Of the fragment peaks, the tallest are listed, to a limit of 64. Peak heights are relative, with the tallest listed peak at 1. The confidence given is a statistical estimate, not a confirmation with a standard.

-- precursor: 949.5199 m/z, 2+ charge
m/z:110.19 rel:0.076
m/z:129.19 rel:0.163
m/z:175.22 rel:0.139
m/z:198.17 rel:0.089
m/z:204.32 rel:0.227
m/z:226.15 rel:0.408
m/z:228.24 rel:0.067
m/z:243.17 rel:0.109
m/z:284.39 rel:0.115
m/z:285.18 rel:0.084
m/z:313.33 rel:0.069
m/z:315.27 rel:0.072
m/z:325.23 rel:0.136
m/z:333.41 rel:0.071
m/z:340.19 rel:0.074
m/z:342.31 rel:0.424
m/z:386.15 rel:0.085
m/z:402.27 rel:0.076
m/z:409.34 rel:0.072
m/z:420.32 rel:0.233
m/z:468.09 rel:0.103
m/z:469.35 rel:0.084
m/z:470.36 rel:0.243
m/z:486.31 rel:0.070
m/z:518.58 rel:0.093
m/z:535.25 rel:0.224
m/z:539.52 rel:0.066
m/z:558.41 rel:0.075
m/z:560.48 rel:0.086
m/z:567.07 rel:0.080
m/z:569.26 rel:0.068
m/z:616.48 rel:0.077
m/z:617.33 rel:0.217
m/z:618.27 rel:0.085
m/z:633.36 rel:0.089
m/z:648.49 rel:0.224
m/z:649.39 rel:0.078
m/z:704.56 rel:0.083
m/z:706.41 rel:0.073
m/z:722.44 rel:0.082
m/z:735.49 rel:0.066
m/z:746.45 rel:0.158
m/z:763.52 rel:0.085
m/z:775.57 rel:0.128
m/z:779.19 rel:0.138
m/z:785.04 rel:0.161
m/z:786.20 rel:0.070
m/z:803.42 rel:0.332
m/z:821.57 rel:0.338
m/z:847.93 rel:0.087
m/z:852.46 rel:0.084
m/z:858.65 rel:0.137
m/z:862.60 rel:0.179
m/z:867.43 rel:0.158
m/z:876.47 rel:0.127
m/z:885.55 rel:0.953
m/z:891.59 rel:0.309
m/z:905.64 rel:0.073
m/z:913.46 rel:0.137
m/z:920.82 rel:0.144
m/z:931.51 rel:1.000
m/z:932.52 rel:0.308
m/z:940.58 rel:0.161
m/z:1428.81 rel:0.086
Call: GK[Carbamidomethyl]VKPNQQVTIIDSEGK
ID confidence: 0.65
Next best: [Carbamidomethyl]-GKVKPNQQVTIIDSEGK (confidence 0.10)
Measured neutral mass: 1897.025 Da
Interpreted peaks (top candidate):
  342.31 b3
  226.15 b2-NH3
  470.36 b4
  420.32 y4
  204.32 y2
  535.25 y5
  648.49 y6
  862.60 y8
  129.19 y1-H2O
  940.58 p-H2O²⁺
  779.19 y14²⁺
  325.23 b3-NH3
  243.17 b2
  1428.81 y13
  469.35 b8²⁺
  649.39 y6 iso1
  402.27 y4-H2O
  315.27 y3-H2O
  333.41 y3
  539.52 a5

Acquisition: The origin of the sample is Salmonella phage SPN3US. Conditions of this sample: material: cells; medium: M9CA medium with glucose. Enzymatic digestion was performed using trypsin. Instrument: Orbitrap Fusion Lumos. Fragments were measured at unit resolution, so match them within 0.5 m/z.